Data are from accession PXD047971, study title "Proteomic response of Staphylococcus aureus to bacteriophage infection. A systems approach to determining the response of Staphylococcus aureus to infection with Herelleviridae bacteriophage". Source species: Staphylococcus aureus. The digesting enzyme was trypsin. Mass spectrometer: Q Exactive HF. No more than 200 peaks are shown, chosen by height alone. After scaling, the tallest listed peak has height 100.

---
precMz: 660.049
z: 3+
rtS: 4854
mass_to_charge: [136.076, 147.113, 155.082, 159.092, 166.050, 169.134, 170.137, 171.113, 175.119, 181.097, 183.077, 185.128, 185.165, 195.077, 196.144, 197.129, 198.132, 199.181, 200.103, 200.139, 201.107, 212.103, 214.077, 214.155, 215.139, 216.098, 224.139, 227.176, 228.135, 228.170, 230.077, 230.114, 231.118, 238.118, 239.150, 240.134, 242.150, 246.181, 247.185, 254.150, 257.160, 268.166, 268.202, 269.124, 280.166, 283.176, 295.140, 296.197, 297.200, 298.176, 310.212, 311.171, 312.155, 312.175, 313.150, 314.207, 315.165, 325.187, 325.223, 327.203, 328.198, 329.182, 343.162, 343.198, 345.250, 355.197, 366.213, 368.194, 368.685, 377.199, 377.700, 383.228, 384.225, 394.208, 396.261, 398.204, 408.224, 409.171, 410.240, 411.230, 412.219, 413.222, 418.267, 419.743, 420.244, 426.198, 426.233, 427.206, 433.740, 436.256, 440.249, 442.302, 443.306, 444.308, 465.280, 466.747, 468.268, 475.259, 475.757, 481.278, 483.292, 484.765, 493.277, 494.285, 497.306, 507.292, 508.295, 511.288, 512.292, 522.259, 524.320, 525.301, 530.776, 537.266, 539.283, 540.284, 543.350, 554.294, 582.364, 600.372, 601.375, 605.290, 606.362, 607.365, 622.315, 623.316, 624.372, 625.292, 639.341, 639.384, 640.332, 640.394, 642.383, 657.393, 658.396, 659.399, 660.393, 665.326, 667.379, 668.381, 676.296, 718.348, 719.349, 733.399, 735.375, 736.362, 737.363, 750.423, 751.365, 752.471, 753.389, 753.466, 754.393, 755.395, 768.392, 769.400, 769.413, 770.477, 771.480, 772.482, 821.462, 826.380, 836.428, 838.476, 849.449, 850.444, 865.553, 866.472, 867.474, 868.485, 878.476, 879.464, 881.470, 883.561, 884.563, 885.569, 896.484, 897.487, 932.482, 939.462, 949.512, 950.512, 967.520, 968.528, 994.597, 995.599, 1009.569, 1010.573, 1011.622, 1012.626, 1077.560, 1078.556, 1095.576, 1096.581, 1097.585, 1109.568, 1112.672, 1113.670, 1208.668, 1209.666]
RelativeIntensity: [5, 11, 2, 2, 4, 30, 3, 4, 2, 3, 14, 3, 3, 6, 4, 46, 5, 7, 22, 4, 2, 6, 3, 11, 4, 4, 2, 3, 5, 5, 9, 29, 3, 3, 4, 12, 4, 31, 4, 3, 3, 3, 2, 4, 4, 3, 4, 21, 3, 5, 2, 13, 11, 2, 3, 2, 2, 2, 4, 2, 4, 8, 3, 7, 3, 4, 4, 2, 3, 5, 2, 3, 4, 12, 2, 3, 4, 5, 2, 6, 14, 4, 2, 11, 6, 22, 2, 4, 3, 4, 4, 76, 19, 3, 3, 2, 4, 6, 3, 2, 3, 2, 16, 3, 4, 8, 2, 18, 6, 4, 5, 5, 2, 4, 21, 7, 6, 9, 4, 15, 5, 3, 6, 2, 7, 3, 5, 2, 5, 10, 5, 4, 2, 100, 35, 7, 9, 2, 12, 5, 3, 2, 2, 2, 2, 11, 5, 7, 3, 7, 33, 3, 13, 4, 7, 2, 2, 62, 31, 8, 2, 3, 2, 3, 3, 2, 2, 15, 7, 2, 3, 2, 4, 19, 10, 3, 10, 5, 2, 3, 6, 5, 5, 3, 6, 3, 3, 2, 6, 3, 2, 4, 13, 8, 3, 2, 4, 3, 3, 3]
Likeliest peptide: AQKPVDNITQIIGGTPVVK
Reliability: 99%
Modifications: none
Molecular formula: C88H152N24O27
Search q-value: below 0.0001
Measured neutral mass: 1977.125 Da
Assignments: 147.113: y1; 246.181: y2; 345.250: y3; 442.302: y4; 543.350: y5; 600.372: y6; 657.393: y7; 770.477: y8; 883.561: y9; 1011.622: y10; 1112.672: y11; 200.103: b2; 328.198: b3; 524.320: b5; 639.341: b6; 753.389: b7; 377.199: b7++; 866.472: b8; 433.740: b8++; 967.520: b9; 1095.576: b10; 1208.668: b11; 228.170: y2-H2O; 582.364: y6-H2O; 639.384: y7-H2O; 752.471: y8-H2O; 865.553: y9-H2O; 994.597: y10-NH3; 497.306: y10-H2O++; 183.077: b2-NH3; 311.171: b3-NH3; 408.224: b4-NH3; 507.292: b5-NH3; 254.150: b5-NH3++; 622.315: b6-NH3; 735.375: b7-H2O; 736.362: b7-NH3; 368.194: b7-H2O++; 368.685: b7-NH3++; 849.449: b8-NH3; 949.512: b9-H2O; 475.259: b9-H2O++; 1077.560: b10-H2O; 1078.556: b10-NH3; 539.283: b10-H2O++; 838.476: a8; 169.134: internal-PV-CO; 171.113: internal-IG; 197.129: internal-PV; 199.181: internal-II-CO; 200.139: internal-NI-CO; 212.103: internal-TQ-H2O; 214.155: internal-QI-CO; 215.139: internal-IT; 216.098: internal-GGT; 227.176: internal-II; 228.135: internal-NI; 230.077: internal-DN; 230.114: internal-TQ; 242.150: internal-QI; 257.160: internal-QK; 280.166: internal-TPV-H2O; 296.197: internal-PVV; 298.176: internal-TPV; 312.155: internal-PVD; 313.150: internal-GGTP; 325.187: internal-ITQ-H2O; 325.223: internal-KPV; 329.182: internal-NIT; 343.162: internal-DNI; 343.198: internal-ITQ; 355.197: internal-GTPV; 426.198: internal-PVDN; 440.249: internal-KPVD; 640.332: internal-PVDNIT; 170.137: internal-PV-CO 13C; 198.132: internal-PV 13C; 201.107: b2 13C; 231.118: internal-TQ 13C; 247.185: y2 13C; 297.200: internal-PVV 13C; 312.175: b3-NH3 13C; 377.700: b7++ 13C; 427.206: internal-PVDN 13C; 443.306: y4 13C; 444.308: y4 13C2; 475.757: b9-H2O++ 13C; 508.295: b5-NH3 13C; 601.375: y6 13C; 623.316: b6-NH3 13C; 658.396: y7 13C; 659.399: y7 13C2; 737.363: b7-NH3 13C; 754.393: b7 13C; 755.395: b7 13C2; 771.480: y8 13C; 772.482: y8 13C2; 867.474: b8 13C; 868.485: b8 13C2; 884.563: y9 13C; 885.569: y9 13C2; 950.512: b9-H2O 13C; 968.528: b9 13C; 995.599: y10-NH3 13C; 1012.626: y10 13C; 1096.581: b10 13C; 1097.585: b10 13C2; 1113.670: y11 13C; 1209.666: b11 13C